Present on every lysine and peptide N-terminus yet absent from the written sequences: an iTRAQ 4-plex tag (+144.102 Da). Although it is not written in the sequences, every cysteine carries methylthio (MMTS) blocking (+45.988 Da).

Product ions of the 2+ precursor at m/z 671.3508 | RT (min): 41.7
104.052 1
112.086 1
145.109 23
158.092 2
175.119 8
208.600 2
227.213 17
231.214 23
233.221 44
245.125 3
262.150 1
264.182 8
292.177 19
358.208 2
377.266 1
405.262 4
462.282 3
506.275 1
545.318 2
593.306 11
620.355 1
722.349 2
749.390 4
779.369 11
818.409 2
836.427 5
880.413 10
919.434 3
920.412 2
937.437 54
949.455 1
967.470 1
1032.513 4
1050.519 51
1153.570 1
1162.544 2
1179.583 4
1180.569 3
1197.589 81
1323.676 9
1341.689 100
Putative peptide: FIGTGESMLSR, confident
Mass error: -0.7 ppm; Bond coverage: 10 of 10; Measured neutral mass: 1340.687 Da; Order not fixed by the main ion series: none
Identified fragments: 175.119 y_1, 262.150 y_2, 506.275 y_4, 593.306 y_5, 722.349 y_6, 779.369 y_7, 880.413 y_8, 937.437 y_9, 1050.519 y_10, 292.177 b_1, 405.262 b_2, 462.282 b_3, 620.355 b_5, 749.390 b_6, 836.427 b_7, 967.470 b_8, 158.092 y_1-NH3, 245.125 y_2-NH3, 358.208 y_3-NH3, 919.434 y_9-H2O, 920.412 y_9-NH3, 1032.513 y_10-H2O, 545.318 b_4-H2O, 818.409 b_7-H2O, 949.455 b_8-H2O, 264.182 a_1, 377.266 a_2, 1341.689 precursor, 104.052 immonium M, 112.086 immonium R-NH3, 145.109 tag ion

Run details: Species listed for the study: Triticum aestivum and Triticum turgidum subsp. durum. Conditions of this sample: material: wholemeal flour (grain); extract: total extractable protein (50% 1-propanol, Tris-HCl, DTT), tryptic peptides; itraq mix: control cultivar (114, 116) and ATI-silenced line (115, 117). enzyme=trypsin. Run on Q Exactive HF.